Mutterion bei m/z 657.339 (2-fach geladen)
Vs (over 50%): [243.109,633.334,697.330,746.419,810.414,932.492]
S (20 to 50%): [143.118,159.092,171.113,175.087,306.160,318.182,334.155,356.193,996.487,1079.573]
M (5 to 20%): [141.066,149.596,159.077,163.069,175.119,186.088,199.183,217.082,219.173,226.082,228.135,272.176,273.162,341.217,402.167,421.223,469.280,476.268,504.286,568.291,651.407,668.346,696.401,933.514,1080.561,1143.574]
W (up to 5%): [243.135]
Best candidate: AVFWIEFVM[Oxidation]R
Estimated probability: 0.99
Modified residues: oxidation on M9 | Elemental formula: C64H92N14O14S | Calculated mass: 1312.6638 Da | Matched intensity: 54% | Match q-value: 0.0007 | Residues whose order the peaks leave open: A1-V2, V8-M9
Labelled peaks: 143.118 is a2, 159.092 is imm. W, 171.113 is b2, 175.119 is y1, 318.182 is b3, 421.223 is y3, 568.291 is y4, 633.334 is y5-CH4SO, 697.330 is y5, 746.419 is y6-CH4SO, 810.414 is y6, 996.487 is y7, 1079.573 is y8-CH4SO, 1143.574 is y8

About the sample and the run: Sample organism: Homo sapiens. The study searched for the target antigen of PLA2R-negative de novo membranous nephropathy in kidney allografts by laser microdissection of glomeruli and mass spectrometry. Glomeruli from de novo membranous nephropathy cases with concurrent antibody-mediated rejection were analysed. Conditions of this sample: material: kidney allograft glomeruli (laser-microdissected, FFPE). The digesting enzyme was trypsin. Acquired on Q Exactive.